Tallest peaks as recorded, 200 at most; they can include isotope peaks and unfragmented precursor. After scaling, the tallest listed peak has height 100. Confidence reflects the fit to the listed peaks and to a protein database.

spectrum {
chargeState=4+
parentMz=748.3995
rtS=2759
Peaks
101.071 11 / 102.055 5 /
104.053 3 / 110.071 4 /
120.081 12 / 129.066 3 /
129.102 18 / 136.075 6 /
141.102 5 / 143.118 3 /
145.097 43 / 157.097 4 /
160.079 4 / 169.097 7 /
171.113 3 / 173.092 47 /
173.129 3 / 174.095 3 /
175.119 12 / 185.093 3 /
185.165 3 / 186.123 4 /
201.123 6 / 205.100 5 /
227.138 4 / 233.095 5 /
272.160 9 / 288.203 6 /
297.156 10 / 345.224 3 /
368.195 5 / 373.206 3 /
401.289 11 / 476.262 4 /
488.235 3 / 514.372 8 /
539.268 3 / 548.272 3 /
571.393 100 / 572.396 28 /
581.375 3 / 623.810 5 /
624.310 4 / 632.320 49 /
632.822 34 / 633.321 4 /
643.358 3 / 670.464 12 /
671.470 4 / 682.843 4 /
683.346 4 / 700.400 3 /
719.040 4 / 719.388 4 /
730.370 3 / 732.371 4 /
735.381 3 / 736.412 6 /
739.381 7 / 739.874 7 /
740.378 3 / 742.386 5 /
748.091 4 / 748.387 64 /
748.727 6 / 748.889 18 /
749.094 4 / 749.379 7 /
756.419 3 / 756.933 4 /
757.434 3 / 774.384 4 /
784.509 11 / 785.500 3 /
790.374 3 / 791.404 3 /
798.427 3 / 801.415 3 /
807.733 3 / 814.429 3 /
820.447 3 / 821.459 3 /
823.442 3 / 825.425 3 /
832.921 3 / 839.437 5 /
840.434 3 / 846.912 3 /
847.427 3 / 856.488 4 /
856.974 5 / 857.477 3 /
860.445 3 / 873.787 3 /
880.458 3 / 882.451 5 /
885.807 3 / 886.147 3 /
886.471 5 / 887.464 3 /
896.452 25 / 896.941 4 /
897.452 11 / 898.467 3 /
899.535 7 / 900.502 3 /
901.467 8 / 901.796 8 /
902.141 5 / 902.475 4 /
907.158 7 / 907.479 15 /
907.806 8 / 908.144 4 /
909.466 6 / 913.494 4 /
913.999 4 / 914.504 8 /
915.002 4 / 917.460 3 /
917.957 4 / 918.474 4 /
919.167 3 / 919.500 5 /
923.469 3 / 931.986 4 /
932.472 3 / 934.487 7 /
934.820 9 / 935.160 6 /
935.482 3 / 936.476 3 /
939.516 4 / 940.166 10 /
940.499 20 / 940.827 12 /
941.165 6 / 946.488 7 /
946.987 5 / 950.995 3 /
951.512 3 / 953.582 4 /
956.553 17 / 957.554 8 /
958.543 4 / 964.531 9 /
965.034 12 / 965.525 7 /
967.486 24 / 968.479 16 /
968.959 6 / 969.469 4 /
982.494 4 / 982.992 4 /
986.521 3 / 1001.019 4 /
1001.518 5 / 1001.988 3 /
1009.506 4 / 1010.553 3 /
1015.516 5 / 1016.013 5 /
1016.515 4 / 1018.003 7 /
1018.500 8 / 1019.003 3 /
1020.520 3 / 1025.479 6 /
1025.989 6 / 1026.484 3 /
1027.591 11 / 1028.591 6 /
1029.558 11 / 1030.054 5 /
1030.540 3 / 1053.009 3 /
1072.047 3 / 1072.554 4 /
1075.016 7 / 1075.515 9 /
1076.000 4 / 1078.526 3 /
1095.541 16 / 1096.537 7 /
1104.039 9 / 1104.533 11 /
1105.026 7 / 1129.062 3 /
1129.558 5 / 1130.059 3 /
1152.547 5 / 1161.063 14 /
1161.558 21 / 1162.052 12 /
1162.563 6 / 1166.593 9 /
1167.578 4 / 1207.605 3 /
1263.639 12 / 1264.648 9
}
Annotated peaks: y1 175.12 | y2 288.20 | y3 401.29 | y4 514.37 | y5 571.39 | y6 670.46 | y7 784.51 | y8 899.54 | y9 956.55 | y10 1027.59 | y25^3 940.17 | b2 173.09 | b3 272.16 | b4 373.21 | b5 488.24 | b7 730.37 | b14^2 825.43 | b16^2 918.47 | b17^2 982.49 | b18^2 1018.00 | b20^2 1104.04 | b21^2 1161.06 | b21^3 774.38 | y9-NH3 939.52 | y10-NH3 1010.55 | b16-H2O^2 909.47 | b18-NH3^2 1009.51 | b21-NH3^2 1152.55 | a2 145.10 | internal-AG 129.07 | internal-VG-CO 129.10 | internal-AV-CO 143.12 | internal-VG 157.10 | internal-AV 171.11 | internal-VT-CO 173.13 | internal-VT 201.12 | imm Q 101.07 | imm E 102.06 | imm M 104.05 | imm F 120.08 | b2+i 174.10 | y5+i 572.40 | y6+i 671.47 | y25^3+i 940.50 | y25^3+2i 940.83 | y25^3+3i 941.17 | y9+i 957.55 | b17^2+i 982.99 | b18^2+i 1018.50 | b18^2+2i 1019.00 | y10+i 1028.59 | b20^2+i 1104.53 | b20^2+2i 1105.03 | b21^2+i 1161.56 | b21^2+2i 1162.05 | b21^2+3i 1162.56
Putative peptide: TAVTDIEM(+15.99)FRKLLDEGQAGDNVGLLLR
Match confidence: 99%
Could also be: none in contention
Formula: C129H216N36O43S | Calculated monoisotopic mass: 2989.5543 Da | Share of listed intensity explained: 41% | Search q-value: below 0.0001 | From protein: Elongation factor Tu (tuf, B2UQY9) | Location: 254-280 | Organism: Akkermansia muciniphila | Neutral mass: 2989.569 Da
Probable co-eluting peptide: MTPAQAGCFLMGLR, charge 2, m/z 748.37; its peaks: b2 233.10 | y3 345.22 | y8 896.45 | y9 967.49 | y10 1095.54 | y12 1263.64

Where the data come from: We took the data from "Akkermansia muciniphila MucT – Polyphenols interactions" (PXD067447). Source organism: Akkermansia muciniphila ATCC BAA-835. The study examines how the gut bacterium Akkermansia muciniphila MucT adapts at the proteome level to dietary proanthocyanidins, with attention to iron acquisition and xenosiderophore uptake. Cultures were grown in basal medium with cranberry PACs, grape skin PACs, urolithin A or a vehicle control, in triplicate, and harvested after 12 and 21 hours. Recorded for this sample: strain: MucT (ATCC BAA-835); material: cells; medium: basal medium; treatment: vehicle control; time: 21 h. The protease used was trypsin. Mass spectrometer: Orbitrap Exploris 480. Fragmentation method: HCD.